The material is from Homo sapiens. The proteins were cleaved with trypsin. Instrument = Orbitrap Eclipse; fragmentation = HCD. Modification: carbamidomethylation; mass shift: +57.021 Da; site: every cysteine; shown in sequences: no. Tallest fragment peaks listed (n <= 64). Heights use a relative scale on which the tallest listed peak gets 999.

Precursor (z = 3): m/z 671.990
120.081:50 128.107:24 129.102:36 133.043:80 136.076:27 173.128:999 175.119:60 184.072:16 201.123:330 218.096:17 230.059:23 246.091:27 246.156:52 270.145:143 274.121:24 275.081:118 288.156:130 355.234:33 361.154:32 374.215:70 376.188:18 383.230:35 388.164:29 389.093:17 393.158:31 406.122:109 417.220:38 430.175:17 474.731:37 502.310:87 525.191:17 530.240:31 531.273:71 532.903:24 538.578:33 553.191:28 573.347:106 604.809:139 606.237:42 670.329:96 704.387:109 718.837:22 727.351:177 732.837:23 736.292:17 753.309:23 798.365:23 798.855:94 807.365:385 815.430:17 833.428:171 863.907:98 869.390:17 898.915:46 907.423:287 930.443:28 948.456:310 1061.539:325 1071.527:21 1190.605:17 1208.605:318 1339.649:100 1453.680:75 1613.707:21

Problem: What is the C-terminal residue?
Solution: Arginine [R].

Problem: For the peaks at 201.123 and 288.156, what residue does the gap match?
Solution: The gap is 87.033, which matches serine (S), residue mass 87.032.

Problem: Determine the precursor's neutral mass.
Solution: The expression (m/z − 1.00728) × 3 evaluates to 2012.948 Da.

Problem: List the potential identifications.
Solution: SLSLCNMFLDEMAKQAR
Confidence: 99%

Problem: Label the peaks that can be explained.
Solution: 120.081 -> imm(F); 133.043 -> imm(C(cam)); 173.128 -> a2; 175.119 -> y1; 201.123 -> b2; 218.096 -> int. NM-CO; 246.091 -> int. NM; 246.156 -> y2; 270.145 -> b3-H2O; 274.121 -> int. LC; 275.081 -> int. CN; 288.156 -> b3; 361.154 -> int. SLC; 374.215 -> y3; 376.188 -> int. FLD; 383.230 -> b4-H2O; 388.164 -> int. LCN; 393.158 -> int. NMF; 406.122 -> int. CNM; 417.220 -> y7^2; 474.731 -> y8^2; 502.310 -> y4; 531.273 -> y9^2; 553.191 -> int. CNMF; 573.347 -> y5; 604.809 -> y10^2; 670.329 -> y11^2; 704.387 -> y6; 718.837 -> y12-NH3^2; 727.351 -> y12^2; 798.365 -> y13-H2O^2; 798.855 -> y13-NH3^2; 807.365 -> y13^2; 833.428 -> y7; 863.907 -> y14^2; 898.915 -> y15-NH3^2; 907.423 -> y15^2; 930.443 -> y8-H2O; 948.456 -> y8; 1061.539 -> y9; 1190.605 -> y10-H2O; 1208.605 -> y10; 1339.649 -> y11; 1453.680 -> y12

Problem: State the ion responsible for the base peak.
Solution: m/z 173.128 represents a2, namely the first 2 residues (SL), charge 1+, minus CO.

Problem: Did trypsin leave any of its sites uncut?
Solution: Missed after K14; count 1.

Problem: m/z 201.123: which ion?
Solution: That's b2 at m/z 201.123, in other words the first 2 residues (SL), charge 1+.

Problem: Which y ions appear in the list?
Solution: y1, y2, y3, y4, y5, y6, y7, y8, y9, y10, y11, y12, y13, y14 and y15.